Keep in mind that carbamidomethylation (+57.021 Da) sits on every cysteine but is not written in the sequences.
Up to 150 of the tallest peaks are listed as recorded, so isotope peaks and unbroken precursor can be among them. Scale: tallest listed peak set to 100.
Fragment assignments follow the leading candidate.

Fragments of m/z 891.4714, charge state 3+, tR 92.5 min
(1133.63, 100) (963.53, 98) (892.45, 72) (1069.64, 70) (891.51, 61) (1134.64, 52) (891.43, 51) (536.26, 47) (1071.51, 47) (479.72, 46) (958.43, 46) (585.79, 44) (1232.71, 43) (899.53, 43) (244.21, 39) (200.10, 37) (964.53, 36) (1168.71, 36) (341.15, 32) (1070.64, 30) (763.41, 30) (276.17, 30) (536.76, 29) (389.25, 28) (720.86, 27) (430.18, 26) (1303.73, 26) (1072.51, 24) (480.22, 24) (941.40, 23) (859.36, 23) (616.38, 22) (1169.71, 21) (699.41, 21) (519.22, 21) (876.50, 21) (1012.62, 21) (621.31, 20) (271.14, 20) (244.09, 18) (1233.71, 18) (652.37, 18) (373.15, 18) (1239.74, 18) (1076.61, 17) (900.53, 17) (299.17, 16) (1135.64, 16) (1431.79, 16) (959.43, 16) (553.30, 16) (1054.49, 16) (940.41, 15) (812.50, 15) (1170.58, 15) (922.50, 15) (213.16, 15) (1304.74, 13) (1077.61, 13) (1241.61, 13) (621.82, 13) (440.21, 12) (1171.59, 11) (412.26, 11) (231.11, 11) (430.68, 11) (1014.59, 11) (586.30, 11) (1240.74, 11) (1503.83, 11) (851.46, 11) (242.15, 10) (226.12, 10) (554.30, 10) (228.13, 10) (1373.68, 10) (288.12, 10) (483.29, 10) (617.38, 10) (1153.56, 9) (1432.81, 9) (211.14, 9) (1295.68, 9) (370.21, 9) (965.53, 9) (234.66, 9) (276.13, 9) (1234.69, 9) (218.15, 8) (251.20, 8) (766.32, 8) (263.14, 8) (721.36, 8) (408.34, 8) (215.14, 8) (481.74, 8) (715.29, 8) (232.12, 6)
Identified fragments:
ion	m/z
y2	276.17
y3	389.25
y5	616.38
y6	763.41
y7	876.50
y8	963.53
y9	1076.61
y10	1133.63
y11	1232.71
y12	1303.73
y12(2+)	652.37
y13	1431.79
b2	276.13
b4	519.22
b7	859.36
b8	958.43
b9	1071.51
b10	1170.58
b11	1241.61
y6-CH4SO	699.41
y7-CH4SO	812.50
y8-CH4SO	899.53
y9-CH4SO	1012.62
y10-CH4SO	1069.64
y11-CH4SO	1168.71
y12-CH4SO	1239.74
b3-NH3	373.15
b8-H2O	940.41
b8-NH3	941.40
b9-NH3	1054.49
b10-NH3	1153.56
int. AQ	200.10
int. VL	213.16
int. LT	215.14
int. PQ	226.12
int. NI	228.13
int. NE	244.09
int. AQA	271.14
int. VAQ	299.17
int. NEP	341.15
int. VAQA	370.21
int. PQDV	440.21
int. PQDVL	553.30
int. PQDVL+i	554.30
y5+i	617.38
y8-CH4SO+i	900.53
b8+i	959.43
y8+i	964.53
y8+2i	965.53
y10-CH4SO+i	1070.64
b9+i	1072.51
y9+i	1077.61
y10+i	1134.64
y10+2i	1135.64
y11-CH4SO+i	1169.71
b10+i	1171.59
y11+i	1233.71
y12-CH4SO+i	1240.74
y12+i	1304.74
Rank 1: QFNEPQDVLVAQAVGISLM(+15.99)NILTR, probability 0.99
Monoisotopic mass: 2671.4003 Da
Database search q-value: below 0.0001
Observed mass: 2671.392 Da
Order not fixed by the main ion series: Q1-F2, N3-E4, P5-D7, N20-I21, T23-R24

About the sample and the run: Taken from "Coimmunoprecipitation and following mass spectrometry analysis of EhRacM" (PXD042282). organism=Entamoeba histolytica HM-1:IMSS. Sample details: strain: HM-1:IMSS; material: trophozoites; genotype: empty vector (pEhEx-HA mock); treatment: DSP crosslinking; medium: BIS medium; extract: anti-HA co-immunoprecipitation eluate. The protein sample was treated with trypsin for digestion. Instrument of acquisition: Orbitrap Fusion Lumos.